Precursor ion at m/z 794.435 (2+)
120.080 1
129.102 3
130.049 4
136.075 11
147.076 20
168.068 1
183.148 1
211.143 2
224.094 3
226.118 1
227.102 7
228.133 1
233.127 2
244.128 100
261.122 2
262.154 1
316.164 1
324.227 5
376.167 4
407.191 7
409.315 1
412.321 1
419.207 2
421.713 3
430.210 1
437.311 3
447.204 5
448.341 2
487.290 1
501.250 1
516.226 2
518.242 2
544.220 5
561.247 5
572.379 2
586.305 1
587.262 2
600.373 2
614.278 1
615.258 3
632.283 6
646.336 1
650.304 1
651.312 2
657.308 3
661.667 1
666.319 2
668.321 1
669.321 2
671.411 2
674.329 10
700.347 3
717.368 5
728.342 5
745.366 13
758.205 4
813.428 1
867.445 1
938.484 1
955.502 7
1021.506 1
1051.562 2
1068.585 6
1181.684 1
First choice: APFMANIPLLLYPQ 0.99
Modifications: none; From protein: Prosaposin (PSAP, P07602); Species: Homo sapiens; Observed mass: 1586.855 Da; Residues whose order the peaks leave open: A1-F3, P8-L9
Fragment assignments: y1 at 147.076 | y2 at 244.128 | y3 at 407.191 | b3 at 316.164 | b4 at 447.204 | b5 at 518.242 | b6 at 632.283 | b7 at 745.366 | b9 at 955.502 | b10 at 1068.585 | y1-NH3 at 130.049 | y2-H2O at 226.118 | y2-NH3 at 227.102 | b6-H2O at 614.278 | b6-NH3 at 615.258 | b7-NH3 at 728.342 | b9-NH3 at 938.484 | b10-NH3 at 1051.562 | a4 at 419.207 | a7 at 717.368 | IP-CO internal at 183.148 | IP internal at 211.143 | NI internal at 228.133 | YP-CO internal at 233.127 | YP internal at 261.122 | IPL internal at 324.227 | PFM internal at 376.167 | MANI internal at 430.210 | IPLL internal at 437.311 | LLYP internal at 487.290 | PFMAN internal at 561.247 | PLLLY internal at 600.373 | PFMANI internal at 674.329 | imm(F) at 120.080 | imm(Y) at 136.075

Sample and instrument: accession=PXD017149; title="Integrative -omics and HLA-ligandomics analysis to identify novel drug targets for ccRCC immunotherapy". The sample material stems from Homo sapiens. HLA class I (W6/32) and class II (Tü39, L243) peptide complexes immunoaffinity purified from tissue; peptides analysed by reversed-phase nanoLC-MS/MS on LTQ Orbitrap, five technical replicates per sample; Proteome Discoverer search, unspecific cleavage, 5% FDR. Sample details: material: tumor tissue; clinical group: clear cell renal cell carcinoma; extract: HLA class II peptides (Tü39 and L243 immunoprecipitation). There was no protease digestion in this experiment. The instrument was LTQ Orbitrap, and the fragmentation method was HCD.